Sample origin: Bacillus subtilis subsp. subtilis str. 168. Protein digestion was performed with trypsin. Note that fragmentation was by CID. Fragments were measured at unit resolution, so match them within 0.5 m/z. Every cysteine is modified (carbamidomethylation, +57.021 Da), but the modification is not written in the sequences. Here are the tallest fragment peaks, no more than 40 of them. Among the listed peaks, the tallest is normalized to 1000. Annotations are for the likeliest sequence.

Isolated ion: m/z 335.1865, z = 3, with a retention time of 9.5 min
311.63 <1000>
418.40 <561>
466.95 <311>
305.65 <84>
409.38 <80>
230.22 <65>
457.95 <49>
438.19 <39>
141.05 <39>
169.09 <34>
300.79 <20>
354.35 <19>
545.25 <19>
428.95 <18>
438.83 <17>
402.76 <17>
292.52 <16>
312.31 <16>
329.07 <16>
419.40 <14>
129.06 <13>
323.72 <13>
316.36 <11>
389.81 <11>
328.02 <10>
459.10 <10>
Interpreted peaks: [(141.05, "a(2)"), (169.09, "b(2)"), (230.22, "y(3) 2+"), (305.65, "y(8)-H2O 3+"), (311.63, "y(8) 3+"), (409.38, "y(7)-H2O 2+"), (418.40, "y(7) 2+"), (457.95, "y(8)-H2O 2+"), (466.95, "y(8) 2+")]
Candidate peptides:
  APGFGDRRK: 0.99
Modified residues: none | Formula: C43H70N16O12 | Theoretical neutral mass: 1002.5359 Da | Matched intensity: 89% | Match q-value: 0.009 | Source protein: Chaperonin GroEL (groEL, P28598) | Location: 276-284 | Taxon: Bacillus subtilis | Neutral mass: 1002.538 Da | Order not fixed by the main ion series: G3-D6, R7-K9